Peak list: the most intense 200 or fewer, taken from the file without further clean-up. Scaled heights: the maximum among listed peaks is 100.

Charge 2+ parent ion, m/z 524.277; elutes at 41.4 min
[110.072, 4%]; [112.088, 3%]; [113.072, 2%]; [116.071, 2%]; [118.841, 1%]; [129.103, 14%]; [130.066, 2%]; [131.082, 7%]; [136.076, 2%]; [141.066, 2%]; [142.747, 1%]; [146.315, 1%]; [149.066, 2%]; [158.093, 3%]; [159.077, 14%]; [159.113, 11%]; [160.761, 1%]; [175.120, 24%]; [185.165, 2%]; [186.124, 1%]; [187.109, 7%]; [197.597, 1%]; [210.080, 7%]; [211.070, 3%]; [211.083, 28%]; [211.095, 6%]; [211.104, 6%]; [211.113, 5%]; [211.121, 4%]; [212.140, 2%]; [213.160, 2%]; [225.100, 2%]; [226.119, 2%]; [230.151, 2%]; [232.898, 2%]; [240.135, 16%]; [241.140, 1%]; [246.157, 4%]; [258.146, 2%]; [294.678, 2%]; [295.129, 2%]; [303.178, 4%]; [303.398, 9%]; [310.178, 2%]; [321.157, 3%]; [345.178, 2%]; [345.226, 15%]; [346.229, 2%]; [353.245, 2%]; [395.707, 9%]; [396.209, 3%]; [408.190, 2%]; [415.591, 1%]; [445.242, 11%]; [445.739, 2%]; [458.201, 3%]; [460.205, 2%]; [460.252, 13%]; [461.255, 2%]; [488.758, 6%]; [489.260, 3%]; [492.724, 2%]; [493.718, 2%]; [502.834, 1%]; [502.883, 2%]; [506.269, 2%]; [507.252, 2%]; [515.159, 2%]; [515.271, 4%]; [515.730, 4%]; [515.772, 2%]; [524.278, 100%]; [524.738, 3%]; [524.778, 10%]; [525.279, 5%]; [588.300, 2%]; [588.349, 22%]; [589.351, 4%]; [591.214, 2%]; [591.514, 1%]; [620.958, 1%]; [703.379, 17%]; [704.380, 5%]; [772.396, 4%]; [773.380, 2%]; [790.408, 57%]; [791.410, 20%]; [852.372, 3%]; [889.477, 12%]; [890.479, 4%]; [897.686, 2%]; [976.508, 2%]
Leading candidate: ASVSDKDVAR
Probability: 0.99
PTMs: none
Explained intensity: 73%
Taxon: Drosophila melanogaster
Precursor neutral mass: 1046.539 Da
What each peak is: p++ = 524.278, y7 = 790.408, y1 = 175.120, y5 = 588.349, y7 isotope = 791.410, y6 = 703.379, b3-H2O = 240.135, y3 = 345.226, b2 = 159.077, y4 = 460.252, y8 = 889.477, y8++ = 445.242, internal-SV-CO = 159.113, p++ isotope = 524.778, y7++ = 395.707, a2 = 131.082, internal-SV = 187.109, y9++ = 488.758, p++ 2nd isotope = 525.279, y6 isotope = 704.380, p-H2O++ = 515.271, y2 = 246.157, y7-H2O = 772.396, y8 isotope = 890.479, y5 isotope = 589.351, y1-NH3 = 158.093, R-NH3 immonium = 112.088, y9++ isotope = 489.260, y7++ isotope = 396.209, b6 = 588.300, y9 = 976.508, p-H2O++ isotope = 515.772, a3 = 230.151, b3 = 258.146, y8++ isotope = 445.739, y7-NH3 = 773.380, y5++ = 294.678, b5 = 460.205, b4 = 345.178, y4 isotope = 461.255, y3 isotope = 346.229, b2-H2O = 141.066, b3-H2O isotope = 241.140

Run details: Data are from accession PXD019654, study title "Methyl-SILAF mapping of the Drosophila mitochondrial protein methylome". Sample from Drosophila melanogaster. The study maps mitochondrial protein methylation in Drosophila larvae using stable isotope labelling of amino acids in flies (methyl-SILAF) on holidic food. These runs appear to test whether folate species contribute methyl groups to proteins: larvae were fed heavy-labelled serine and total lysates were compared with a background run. The digesting enzyme was trypsin. MS2 fragmentation method: HCD.